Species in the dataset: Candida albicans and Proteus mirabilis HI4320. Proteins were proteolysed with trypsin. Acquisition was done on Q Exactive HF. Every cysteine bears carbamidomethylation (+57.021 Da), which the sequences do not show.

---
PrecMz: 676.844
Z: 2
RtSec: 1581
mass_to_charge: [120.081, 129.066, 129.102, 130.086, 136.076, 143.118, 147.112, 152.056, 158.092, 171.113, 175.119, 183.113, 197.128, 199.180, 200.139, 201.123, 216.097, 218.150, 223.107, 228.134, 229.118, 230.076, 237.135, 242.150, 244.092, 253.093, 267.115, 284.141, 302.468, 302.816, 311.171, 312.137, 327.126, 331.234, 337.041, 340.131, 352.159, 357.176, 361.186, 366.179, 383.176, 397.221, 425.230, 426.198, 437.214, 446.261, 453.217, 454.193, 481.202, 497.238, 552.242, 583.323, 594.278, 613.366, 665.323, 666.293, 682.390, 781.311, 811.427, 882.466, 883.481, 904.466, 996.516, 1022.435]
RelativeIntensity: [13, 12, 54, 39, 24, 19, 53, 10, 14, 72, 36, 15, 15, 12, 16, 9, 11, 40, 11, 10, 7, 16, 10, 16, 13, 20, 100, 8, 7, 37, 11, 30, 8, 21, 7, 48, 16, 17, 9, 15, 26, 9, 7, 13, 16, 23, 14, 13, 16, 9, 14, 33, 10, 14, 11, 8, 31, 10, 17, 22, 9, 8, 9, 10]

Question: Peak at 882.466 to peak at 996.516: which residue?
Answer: Spacing 114.050 -> asparagine (N), residue mass 114.043.

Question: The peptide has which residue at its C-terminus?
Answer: K = lysine.

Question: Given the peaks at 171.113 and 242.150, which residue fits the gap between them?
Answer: The separation is 71.037, consistent with alanine (A) at residue mass 71.037.

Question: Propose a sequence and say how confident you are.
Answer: LGADNAEVHDIAK
P(correct): 99%

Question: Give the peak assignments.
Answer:
- 147.112: y1
- 218.150: y2
- 331.234: y3
- 446.261: y4
- 583.323: y5
- 682.390: y6
- 811.427: y7
- 882.466: y8
- 996.516: y9
- 171.113: b2
- 242.150: b3
- 357.176: b4
- 1022.435: b10
- 129.102: y1-H2O
- 130.086: y1-NH3
- 200.139: y2-H2O
- 201.123: y2-NH3
- 397.221: y7-H2O^2
- 453.217: b5-H2O
- 454.193: b5-NH3
- 143.118: a2
- 244.092: internal GAD
- 352.159: internal VHD
- 366.179: internal EVH
- 437.214: internal AEVH
- 481.202: internal EVHD

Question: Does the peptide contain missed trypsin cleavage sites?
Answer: Missed sites: 0.

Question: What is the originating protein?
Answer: Flavodoxin (fldA, B4EV75, Proteus mirabilis), residues 26 to 38.